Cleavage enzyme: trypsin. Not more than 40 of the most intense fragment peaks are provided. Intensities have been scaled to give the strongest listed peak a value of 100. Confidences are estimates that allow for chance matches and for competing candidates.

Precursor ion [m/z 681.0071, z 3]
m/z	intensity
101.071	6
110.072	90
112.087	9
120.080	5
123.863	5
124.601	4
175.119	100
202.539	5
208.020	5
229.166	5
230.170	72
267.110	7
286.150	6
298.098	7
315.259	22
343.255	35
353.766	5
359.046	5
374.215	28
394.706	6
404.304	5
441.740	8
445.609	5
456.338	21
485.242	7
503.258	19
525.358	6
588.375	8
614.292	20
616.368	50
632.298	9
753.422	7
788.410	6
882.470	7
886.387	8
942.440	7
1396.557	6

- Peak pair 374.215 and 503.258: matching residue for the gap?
  The match is glutamate (E): gap 129.043, residue mass 129.043.

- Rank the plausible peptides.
  1) (tmt)-ILC(cam)HEQQDREEAQR - very high

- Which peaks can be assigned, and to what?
  101.071 imm(Q) | 110.072 imm(H) | 112.087 imm(R-NH3) | 175.119 y1 | 230.170 intact tag | 267.110 internal-HE | 286.150 y2-NH3 | 298.098 internal-C(cam)H | 315.259 a1 | 343.255 b1 | 374.215 y3 | 394.706 y6²⁺ | 441.740 b5²⁺ | 456.338 b2 | 485.242 y4-H2O | 503.258 y4 | 588.375 a3 | 614.292 y5-H2O | 616.368 b3 | 632.298 y5 | 753.422 b4 | 788.410 y6 | 882.470 b5

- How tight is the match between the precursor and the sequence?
  Computed m/z 681.0076, giving -0.7 ppm error.

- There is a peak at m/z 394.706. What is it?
  The peak at m/z 394.706 is y6²⁺: the last 6 residues (REEAQR), charge 2+.

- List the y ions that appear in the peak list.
  y1, y3, y4, y5 and y6.

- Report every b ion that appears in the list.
  b1, b2, b3, b4 and b5.